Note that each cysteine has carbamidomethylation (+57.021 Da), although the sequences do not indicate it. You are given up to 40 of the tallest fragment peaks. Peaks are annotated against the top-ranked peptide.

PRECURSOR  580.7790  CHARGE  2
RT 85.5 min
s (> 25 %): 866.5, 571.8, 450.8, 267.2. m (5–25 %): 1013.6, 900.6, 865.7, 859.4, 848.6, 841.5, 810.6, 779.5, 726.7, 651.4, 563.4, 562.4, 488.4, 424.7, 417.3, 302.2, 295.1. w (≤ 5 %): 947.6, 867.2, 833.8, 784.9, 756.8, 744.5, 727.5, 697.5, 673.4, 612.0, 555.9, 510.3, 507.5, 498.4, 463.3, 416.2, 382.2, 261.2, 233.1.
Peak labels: 267.2 a2; 295.1 b2; 302.2 y2; 382.2 b3; 417.3 y3; 488.4 y4; 507.5 y8++; 510.3 b4; 571.8 prec-H2O++; 651.4 y5; 673.4 b5; 744.5 b6; 779.5 y6; 841.5 b7-H2O; 848.6 y7-H2O; 859.4 b7; 866.5 y7; 1013.6 y8
ID: FFSQYADFK(+8), probability 99%
PTMs: a heavy SILAC label on K9
Elemental formula: C51[13C]6H73N9[15N]2O15
Calculated monoisotopic mass: 1159.5430 Da
Error: +0.4 ppm
Intensity explained: 66%
Bond coverage: 7 of 8
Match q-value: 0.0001
Protein: Uncharacterized lipoprotein SAV0437 (lpl2, Q99WG5)
Residues: 162-170
Species: Staphylococcus aureus
Neutral mass: 1159.543 Da
Residues whose order the peaks leave open: F8-K9

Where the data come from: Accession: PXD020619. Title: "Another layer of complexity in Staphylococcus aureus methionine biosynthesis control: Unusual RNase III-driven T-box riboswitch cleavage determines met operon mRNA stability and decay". Organism of origin: Staphylococcus aureus subsp. aureus str. Newman. Digestion of the proteins employed trypsin. The fragments were produced by CID. Expect fragment mass errors of up to 0.5 m/z.